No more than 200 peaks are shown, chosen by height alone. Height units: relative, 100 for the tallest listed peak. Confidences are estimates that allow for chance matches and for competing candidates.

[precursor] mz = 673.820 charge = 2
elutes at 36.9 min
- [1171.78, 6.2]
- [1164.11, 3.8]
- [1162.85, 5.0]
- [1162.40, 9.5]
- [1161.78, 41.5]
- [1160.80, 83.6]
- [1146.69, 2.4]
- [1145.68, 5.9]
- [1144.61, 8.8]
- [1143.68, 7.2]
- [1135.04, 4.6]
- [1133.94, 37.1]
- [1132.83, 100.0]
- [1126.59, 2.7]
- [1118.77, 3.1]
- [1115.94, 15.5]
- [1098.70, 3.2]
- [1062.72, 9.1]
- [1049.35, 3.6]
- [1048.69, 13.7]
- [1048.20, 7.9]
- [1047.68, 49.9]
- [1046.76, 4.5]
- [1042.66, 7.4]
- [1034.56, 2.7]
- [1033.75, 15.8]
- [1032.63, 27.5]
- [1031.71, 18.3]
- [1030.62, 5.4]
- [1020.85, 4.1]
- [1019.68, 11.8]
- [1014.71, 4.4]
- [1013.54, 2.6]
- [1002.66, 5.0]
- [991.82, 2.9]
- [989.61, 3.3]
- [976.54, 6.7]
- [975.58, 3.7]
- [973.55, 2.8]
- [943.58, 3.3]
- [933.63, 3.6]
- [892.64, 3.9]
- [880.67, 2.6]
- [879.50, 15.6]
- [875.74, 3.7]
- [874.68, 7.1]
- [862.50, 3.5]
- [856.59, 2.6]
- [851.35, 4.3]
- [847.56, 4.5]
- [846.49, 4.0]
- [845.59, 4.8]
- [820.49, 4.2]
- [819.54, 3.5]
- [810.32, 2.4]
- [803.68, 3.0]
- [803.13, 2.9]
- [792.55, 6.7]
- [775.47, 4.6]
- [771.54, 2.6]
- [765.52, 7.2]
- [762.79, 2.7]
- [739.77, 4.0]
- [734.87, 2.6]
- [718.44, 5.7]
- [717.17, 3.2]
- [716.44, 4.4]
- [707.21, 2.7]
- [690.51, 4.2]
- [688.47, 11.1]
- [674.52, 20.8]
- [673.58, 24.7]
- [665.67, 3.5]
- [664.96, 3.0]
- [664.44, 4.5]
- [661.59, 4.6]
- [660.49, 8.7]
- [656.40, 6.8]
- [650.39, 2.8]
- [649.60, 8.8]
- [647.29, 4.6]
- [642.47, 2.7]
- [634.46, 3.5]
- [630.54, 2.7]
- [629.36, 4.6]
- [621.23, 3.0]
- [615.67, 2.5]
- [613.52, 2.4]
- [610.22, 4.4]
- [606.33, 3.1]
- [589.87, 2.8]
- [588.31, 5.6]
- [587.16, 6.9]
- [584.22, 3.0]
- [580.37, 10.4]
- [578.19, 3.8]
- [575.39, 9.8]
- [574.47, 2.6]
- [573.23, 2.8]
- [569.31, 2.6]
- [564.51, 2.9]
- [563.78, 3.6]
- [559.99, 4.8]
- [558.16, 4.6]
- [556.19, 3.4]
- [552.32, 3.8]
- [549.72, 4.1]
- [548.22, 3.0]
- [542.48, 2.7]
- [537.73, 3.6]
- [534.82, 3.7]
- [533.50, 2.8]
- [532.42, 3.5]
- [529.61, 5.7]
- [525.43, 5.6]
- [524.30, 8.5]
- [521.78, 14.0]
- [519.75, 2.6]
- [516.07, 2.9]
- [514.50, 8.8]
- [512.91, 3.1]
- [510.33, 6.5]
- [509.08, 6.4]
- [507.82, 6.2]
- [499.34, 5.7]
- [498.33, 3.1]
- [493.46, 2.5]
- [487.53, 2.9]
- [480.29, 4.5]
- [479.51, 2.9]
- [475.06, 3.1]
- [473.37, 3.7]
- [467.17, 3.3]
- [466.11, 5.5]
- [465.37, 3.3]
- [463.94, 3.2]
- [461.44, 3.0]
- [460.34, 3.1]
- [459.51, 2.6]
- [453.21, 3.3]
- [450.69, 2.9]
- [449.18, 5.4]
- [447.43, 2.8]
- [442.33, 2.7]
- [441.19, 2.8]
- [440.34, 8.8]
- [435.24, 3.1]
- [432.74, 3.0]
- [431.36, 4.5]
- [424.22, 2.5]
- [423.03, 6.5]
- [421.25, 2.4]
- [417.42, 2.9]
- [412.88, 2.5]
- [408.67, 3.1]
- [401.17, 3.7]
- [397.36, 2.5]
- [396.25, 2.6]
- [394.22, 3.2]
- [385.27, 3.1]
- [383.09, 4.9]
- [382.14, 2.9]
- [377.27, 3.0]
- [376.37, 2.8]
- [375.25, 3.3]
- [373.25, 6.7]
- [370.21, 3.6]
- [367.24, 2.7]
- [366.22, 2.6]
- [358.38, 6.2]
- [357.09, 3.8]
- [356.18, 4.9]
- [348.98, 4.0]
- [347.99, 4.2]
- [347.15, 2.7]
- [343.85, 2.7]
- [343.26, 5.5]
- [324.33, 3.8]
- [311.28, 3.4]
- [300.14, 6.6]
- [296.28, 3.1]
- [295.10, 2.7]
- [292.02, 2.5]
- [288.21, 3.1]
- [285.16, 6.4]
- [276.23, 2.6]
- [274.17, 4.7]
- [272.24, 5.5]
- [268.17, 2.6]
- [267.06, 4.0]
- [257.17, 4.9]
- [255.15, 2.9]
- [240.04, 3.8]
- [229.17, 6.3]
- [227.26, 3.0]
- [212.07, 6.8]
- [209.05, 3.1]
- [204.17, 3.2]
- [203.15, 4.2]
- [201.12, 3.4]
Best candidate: NNEDYRSPAIPA - 99%
Monoisotopic mass: 1345.6262 Da
Backbone bonds with an ion: 7 of 11
Peptide ends: one end was not made by the enzyme
Order not fixed by the main ion series: N1-E3, Y5-R6, P11-A12
Fragment annotation: 874.68 = y(8), 358.38 = b(3) +NNE, 473.37 = b(4) +D, 792.55 = b(6) +YR, 879.50 = b(7) +S, 440.34 = b(7)²⁺, 976.54 = b(8) +P, 1047.68 = b(9) +A, 1160.80 = b(10) +I, 1019.68 = a(9), 875.74 = y(8) 13C, 880.67 = b(7) 13C, 1161.78 = b(10) 13C

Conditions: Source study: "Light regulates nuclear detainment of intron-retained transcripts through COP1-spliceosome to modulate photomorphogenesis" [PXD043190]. The sample analysed here came from Arabidopsis thaliana. Conditions of this sample: genotype: DCS4 overexpression (Flag tag); treatment: immunoprecipitation bait DCS4 (Flag tag). The protein sample was treated with trypsin for digestion. The fragmentation method was HCD, and the measurements were made on Orbitrap Fusion. Fragment tolerance: 0.5 m/z.